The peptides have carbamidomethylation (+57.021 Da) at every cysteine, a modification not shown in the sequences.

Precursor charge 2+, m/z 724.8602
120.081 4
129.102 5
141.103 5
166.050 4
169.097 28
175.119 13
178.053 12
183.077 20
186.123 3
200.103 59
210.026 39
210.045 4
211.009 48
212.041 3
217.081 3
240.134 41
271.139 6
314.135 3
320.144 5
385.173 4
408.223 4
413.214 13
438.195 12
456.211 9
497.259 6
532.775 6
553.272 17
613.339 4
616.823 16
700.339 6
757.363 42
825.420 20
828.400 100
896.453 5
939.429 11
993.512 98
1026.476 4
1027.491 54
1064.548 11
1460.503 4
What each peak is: y1 +R 175.119, y5 613.339, y7 +PD 825.420, y7^2 413.214, y8 +A 896.453, y9 +P 993.512, y9^2 497.259, y10 +A 1064.548, y10^2 532.775, y12^2 +PA 616.823, b2 +SE 217.081, b3 +P 314.135, b4 +A 385.173, b5 +A 456.211, b5-H2O 438.195, int. PAA 240.134, int. PAAPA 408.223
Peptide call: SEPAAPAPDTSHLR, 99%
Modifications: none
Elemental formula: C61H97N19O22
Matched intensity: 36%
Measured neutral mass: 1447.706 Da
Residues whose order the peaks leave open: S1-E2, P8-D9, T10-L13

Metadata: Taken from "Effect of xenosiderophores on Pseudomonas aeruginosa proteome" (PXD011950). Material from Pseudomonas aeruginosa PAO1 was analysed. Sample conditions: strain: PAO1; material: cell lysate; medium: iron-starvation medium. Protein digestion was performed with trypsin. Which instrument? Q Exactive.